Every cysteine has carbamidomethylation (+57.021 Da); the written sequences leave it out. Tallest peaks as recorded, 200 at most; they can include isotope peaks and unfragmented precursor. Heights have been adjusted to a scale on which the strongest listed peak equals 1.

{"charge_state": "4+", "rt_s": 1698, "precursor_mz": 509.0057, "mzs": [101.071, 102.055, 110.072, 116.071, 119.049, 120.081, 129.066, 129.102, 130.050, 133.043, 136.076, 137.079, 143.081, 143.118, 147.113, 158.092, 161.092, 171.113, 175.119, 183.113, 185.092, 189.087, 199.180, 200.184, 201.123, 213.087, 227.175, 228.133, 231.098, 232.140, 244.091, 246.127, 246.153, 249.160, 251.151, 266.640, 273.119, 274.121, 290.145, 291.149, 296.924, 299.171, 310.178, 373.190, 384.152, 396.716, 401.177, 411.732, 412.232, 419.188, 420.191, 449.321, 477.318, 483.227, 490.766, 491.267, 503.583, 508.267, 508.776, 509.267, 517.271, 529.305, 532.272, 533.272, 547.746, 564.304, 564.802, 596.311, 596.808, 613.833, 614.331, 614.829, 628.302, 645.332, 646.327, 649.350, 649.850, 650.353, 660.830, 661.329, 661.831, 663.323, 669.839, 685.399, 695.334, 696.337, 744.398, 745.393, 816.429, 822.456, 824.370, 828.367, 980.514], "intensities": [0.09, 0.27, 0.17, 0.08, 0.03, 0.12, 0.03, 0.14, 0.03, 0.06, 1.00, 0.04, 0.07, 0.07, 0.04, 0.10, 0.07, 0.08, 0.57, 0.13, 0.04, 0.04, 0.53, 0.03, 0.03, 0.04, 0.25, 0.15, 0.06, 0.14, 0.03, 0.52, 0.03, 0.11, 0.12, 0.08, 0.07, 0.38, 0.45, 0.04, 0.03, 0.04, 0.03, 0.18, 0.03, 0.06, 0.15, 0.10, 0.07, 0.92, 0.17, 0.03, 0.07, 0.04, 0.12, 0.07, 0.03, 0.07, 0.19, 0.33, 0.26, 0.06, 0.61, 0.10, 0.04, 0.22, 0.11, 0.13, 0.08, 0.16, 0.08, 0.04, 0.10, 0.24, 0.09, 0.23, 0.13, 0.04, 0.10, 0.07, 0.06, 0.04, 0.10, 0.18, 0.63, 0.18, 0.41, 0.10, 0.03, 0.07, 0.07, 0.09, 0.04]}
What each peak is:
136.076	imm Y
419.188	y_3
695.334	y_5
532.272	y_4
175.119	y_1
199.180	a_2
290.145	y_2
102.055	imm E
227.175	b_2
696.337	y_5 13C
110.072	imm H
420.191	y_3 13C
401.177	y_3-H2O
596.311	b_10-H2O++
490.766	b_8++
251.151	int. LH
669.839	b_11++
158.092	y_1-NH3
660.830	b_11-H2O++
533.272	y_4 13C
101.071	imm Q
596.808	b_10-H2O++ 13C
266.640	y_4++
477.318	b_4
824.370	y_6
273.119	y_2-NH3
661.329	b_11-H2O++ 13C
491.267	b_8++ 13C
231.098	int. TE
661.831	b_11-H2O++ 13C2
137.079	imm Y 13C
291.149	y_2 13C
213.087	int. TE-H2O
980.514	b_8
246.153	b_6+++
449.321	a_4
200.184	a_2 13C
244.091	int. DQ
Peptide: IILHMKEDQTEYLEDR (0.99)
Modified residues: none; Calculated mass: 2031.9935 Da; Precursor mass error: +0.1 ppm; Bond coverage: 10 of 15; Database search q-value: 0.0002; Protein match: Heat shock protein 90 (BN1205_082150, A0A0F7V6Y1); Precursor neutral mass: 2031.994 Da; Order not fixed by the main ion series: L3-H4, M5-K6, E7-D8, Q9-T10

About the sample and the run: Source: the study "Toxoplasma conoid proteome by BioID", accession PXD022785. Sampled organism(s): Toxoplasma gondii RH. Conditions of this sample: strain: RH Δku80 TATi; material: tachyzoites; treatment: biotin; dose: 150 µM; time: 24 h; medium: ED1 medium in human foreskin fibroblasts; extract: streptavidin pulldown. The sample was digested using trypsin. Instrument: Q Exactive.